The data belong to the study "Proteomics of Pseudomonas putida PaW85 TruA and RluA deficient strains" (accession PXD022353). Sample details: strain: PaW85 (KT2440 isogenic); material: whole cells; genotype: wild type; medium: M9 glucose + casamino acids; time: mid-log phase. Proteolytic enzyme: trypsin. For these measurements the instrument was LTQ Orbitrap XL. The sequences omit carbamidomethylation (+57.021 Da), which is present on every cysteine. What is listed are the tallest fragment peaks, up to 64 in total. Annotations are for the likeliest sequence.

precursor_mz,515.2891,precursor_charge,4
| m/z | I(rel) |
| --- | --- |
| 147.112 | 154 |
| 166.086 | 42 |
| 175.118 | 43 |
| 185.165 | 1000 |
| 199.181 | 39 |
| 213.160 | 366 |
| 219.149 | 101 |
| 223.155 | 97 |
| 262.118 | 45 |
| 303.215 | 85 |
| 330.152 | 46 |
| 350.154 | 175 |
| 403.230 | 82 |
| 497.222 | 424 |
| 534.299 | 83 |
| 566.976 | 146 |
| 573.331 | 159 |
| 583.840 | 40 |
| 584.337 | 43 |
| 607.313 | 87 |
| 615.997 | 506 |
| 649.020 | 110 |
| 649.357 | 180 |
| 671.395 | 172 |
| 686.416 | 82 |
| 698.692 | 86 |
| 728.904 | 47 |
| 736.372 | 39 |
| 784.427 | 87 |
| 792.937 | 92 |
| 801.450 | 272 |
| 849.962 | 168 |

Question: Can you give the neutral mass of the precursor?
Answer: Multiplying (m/z − 1.00728) by 4 gives a neutral mass of 2057.127 Da.

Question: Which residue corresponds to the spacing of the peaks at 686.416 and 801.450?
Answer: A gap of 115.034 fits aspartate (D), residue mass 115.027.

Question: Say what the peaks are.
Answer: 147.112 = y1 | 185.165 = a2 | 213.160 = b2 | 262.118 = int FN | 403.230 = y4 | 566.976 = y16^3 | 573.331 = y6 | 615.997 = y17^3 | 649.020 = y18^3 | 649.357 = y18^3 iso1 | 671.395 = y13^2 | 686.416 = y7 | 728.904 = y14^2 | 792.937 = y15^2 | 801.450 = y8 | 849.962 = y16^2

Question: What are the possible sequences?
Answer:
  IVFNQDKQGVKDIAVNAAK, probability 0.99

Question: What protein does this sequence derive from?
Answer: 2-isopropylmalate synthase (leuA, Q88P28), residues 140 to 158.

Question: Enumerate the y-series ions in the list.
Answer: y1, y4, y6, y7, y8, y13, y14, y15, y16, y17 and y18.